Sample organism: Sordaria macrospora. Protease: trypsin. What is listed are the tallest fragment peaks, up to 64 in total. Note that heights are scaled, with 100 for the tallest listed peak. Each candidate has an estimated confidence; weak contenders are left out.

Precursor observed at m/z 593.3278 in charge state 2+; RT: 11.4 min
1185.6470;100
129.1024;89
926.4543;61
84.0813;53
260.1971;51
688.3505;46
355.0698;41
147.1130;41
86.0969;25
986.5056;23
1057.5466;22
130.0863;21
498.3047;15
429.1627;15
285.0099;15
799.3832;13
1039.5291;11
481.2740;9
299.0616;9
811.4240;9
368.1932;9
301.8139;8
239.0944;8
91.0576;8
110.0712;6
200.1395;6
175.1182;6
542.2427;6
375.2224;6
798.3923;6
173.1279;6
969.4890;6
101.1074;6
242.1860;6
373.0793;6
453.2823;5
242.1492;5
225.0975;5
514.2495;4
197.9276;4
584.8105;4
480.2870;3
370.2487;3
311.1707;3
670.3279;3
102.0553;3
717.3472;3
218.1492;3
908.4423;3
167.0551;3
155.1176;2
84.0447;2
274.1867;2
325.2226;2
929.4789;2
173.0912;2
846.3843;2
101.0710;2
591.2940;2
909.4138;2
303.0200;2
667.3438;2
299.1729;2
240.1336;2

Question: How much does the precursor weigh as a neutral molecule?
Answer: Neutral mass: 1184.641 Da; formula: (m/z − 1.00728) × 2.

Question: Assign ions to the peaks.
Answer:
y(1) +K: 147.1130
y(2) +I: 260.1971
y(3) +D: 375.2224
y(5) +TD: 591.2940
y(6) +P: 688.3505
y(8) +LQ: 929.4789
y(9) +G: 986.5056
y(10) +A: 1057.5466
b(2) +KA: 200.1395
b(4) +GL: 370.2487
b(5) +Q: 498.3047
b(8) +PTD: 811.4240
b(9) +D: 926.4543
b(10) +I: 1039.5291
y(1)-H2O: 129.1024
y(1)-NH3: 130.0863
y(2)-H2O: 242.1860
y(6)-H2O: 670.3279
y(7)-H2O: 798.3923
y(7)-NH3: 799.3832
y(9)-NH3: 969.4890
b(3)-NH3: 240.1336
b(5)-H2O: 480.2870
b(5)-NH3: 481.2740
b(9)-H2O: 908.4423
b(9)-NH3: 909.4138
a(1): 101.1074
prec-NH3^2: 584.8105
prec: 1185.6470
internal LQ: 242.1492
internal GLQ: 299.1729
internal PTDD: 429.1627
internal PTDDI: 542.2427
imm Q-NH3: 84.0447
imm K-NH3: 84.0813
imm L/I: 86.0969
imm Q: 101.0710

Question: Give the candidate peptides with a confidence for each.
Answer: KAGLQPTDDIK (99%)